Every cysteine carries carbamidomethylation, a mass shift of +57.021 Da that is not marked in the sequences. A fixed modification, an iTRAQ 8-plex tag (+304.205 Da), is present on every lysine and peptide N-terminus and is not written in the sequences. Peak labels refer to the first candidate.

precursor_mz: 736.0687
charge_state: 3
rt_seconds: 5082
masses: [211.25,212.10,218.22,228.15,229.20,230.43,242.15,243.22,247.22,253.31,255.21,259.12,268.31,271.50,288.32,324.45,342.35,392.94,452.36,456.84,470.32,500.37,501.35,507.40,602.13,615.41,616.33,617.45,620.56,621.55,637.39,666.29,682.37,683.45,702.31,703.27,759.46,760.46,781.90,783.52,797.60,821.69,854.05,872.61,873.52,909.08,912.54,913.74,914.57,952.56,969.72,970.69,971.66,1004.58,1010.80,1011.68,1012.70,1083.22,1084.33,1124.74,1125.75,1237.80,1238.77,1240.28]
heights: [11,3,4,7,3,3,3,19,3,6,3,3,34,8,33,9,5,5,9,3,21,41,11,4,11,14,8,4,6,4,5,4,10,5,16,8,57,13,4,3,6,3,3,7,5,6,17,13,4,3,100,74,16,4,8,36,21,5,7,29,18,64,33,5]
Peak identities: {"969.72": "y9", "970.69": "y9 M+1", "1237.80": "b8", "759.46": "y7", "500.37": "y4", "1011.68": "b6", "1238.77": "b8 M+1", "288.32": "y2", "1124.74": "b7", "1012.70": "b6 M+1", "1125.75": "b7 M+1", "912.54": "b5", "702.31": "y6", "615.41": "y5", "760.46": "y7 M+1", "501.35": "y4 M+1", "703.27": "y6 M+1", "872.61": "y8", "873.52": "y8 M+1", "507.40": "b2", "854.05": "b13(2+)", "783.52": "b4", "952.56": "y9-17"}
Sequence: DSYIEVLLPLGSDPDLR
Conf.: very high, 99%
Mods: only the fixed ones
Formula: C92[13C]7H160N23[15N]O32
Precursor error: +0.3 ppm
Share of listed intensity explained: 67%
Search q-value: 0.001
Precursor neutral mass: 2205.184 Da

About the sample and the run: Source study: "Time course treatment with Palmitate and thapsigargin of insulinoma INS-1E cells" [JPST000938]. Derived from Rattus rattus. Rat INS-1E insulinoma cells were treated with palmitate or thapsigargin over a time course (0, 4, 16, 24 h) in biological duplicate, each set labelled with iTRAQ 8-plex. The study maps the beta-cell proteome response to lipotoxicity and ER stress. Conditions of this sample: material: INS-1E insulinoma cells; strain: INS-1E. The peptides result from digestion with trypsin. Instrument: LTQ Orbitrap Velos (fragmentation by CID). Fragment tolerance: 0.5 m/z.